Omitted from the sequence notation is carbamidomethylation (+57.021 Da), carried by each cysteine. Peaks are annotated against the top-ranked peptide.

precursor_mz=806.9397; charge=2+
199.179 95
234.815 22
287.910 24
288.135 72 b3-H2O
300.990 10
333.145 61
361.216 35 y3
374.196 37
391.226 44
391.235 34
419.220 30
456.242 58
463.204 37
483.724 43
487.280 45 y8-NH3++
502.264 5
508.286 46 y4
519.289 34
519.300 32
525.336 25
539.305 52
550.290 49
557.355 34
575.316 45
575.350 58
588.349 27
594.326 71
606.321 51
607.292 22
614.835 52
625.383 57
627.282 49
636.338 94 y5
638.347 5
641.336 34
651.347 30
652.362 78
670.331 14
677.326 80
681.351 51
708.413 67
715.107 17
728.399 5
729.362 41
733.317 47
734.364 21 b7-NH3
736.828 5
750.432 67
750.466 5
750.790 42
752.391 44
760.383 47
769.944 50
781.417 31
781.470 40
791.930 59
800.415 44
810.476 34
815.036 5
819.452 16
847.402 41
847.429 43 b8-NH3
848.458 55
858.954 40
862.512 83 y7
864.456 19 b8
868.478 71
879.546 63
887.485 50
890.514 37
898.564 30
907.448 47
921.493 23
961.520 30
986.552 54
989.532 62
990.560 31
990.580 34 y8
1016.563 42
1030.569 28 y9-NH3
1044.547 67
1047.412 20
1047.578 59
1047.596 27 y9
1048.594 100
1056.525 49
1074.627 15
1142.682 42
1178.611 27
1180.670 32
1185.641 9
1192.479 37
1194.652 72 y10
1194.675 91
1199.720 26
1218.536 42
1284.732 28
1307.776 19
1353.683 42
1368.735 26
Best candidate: ASFLFGQLLQFVSR - good
PTMs: none | Formula: C77H117N19O19 | Precursor mass error: -7.7 ppm | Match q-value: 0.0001 | Protein match: Caspase recruitment domain-containing protein 11 (CARD11, Q9BXL7) | Residues: 892-905 | Order taken from the database: A1-L4, V12-R14

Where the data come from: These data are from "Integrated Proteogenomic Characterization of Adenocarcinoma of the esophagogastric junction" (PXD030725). Origin (species): Homo sapiens. Sample conditions: material: esophagogastric junction tissue. Protein cleavage by trypsin. The data come from autoflex.